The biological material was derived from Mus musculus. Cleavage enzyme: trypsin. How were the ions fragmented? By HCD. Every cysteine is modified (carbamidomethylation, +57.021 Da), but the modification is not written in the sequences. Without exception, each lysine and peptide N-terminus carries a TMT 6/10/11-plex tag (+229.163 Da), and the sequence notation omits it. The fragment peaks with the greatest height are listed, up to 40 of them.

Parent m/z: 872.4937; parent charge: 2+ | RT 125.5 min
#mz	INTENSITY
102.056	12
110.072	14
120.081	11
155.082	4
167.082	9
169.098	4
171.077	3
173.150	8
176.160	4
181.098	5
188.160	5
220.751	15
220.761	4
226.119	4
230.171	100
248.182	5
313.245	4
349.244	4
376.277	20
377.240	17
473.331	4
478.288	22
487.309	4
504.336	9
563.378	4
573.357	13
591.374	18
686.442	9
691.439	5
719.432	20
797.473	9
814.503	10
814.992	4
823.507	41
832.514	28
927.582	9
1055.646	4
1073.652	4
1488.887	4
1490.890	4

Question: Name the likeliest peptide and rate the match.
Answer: FTIQLQLS(ph)QK
P(correct): 0.99

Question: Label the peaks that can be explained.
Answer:
| m/z | ion |
|---|---|
| 376.277 | y1 +K |
| 504.336 | y2 +Q |
| 377.240 | b1 +F |
| 478.288 | b2 +T |
| 591.374 | b3 +I |
| 719.432 | b4 +Q |
| 832.514 | b5 +L |
| 1073.652 | b7 +QL |
| 487.309 | y2-17 |
| 686.442 | y4-98 |
| 927.582 | y6-98 |
| 573.357 | b3-18 |
| 814.503 | b5-18 |
| 1055.646 | b7-18 |
| 349.244 | a1 |
| 563.378 | a3 |
| 691.439 | a4 |
| 823.507 | precursor-98^2+ |
| 120.081 | Imm-F |
| 230.171 | tag ion |

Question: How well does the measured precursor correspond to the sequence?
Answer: The computed m/z is 872.4942; the error is therefore -0.5 ppm.

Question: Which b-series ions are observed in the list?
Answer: b1, b2, b3, b4, b5 and b7.

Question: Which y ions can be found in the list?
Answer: y1 and y2.